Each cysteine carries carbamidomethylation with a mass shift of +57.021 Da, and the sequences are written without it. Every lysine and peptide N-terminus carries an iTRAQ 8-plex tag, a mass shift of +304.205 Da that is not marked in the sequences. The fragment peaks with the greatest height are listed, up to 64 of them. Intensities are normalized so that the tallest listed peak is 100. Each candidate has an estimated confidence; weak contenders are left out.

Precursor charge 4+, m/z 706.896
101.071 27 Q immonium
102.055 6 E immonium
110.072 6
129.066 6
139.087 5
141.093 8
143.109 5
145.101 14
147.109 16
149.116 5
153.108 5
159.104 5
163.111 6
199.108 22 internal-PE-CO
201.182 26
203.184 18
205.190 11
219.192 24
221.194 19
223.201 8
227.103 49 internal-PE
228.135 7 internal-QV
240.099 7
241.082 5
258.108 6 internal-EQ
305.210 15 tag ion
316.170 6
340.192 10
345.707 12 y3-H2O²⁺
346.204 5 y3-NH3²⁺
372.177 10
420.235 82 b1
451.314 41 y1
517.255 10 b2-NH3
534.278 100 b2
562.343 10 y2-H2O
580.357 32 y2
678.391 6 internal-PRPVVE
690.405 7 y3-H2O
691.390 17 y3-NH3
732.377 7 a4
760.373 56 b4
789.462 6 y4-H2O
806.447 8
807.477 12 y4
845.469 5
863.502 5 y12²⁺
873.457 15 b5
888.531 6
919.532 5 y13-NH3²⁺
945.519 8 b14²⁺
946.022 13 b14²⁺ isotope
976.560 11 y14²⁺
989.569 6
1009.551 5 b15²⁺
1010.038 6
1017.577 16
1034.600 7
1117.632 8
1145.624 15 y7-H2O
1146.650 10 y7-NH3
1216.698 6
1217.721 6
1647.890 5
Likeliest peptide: N(+0.98)NPEIPELPRPVVEQVQEK
Conf.: 95%
Mods: deamidation on N1; Elemental formula: C111[13C]14H206N32[15N]2O39; Theoretical neutral mass: 2823.5592 Da; Explained intensity: 67%; Bond coverage: 9 of 18

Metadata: Species of origin: Capra hircus. Conditions of this sample: strain: Anhui white goat; material: ovary; itraq mix: prepubertal and pubertal ovaries. Cleavage enzyme: trypsin. The spectra were recorded on Q Exactive HF.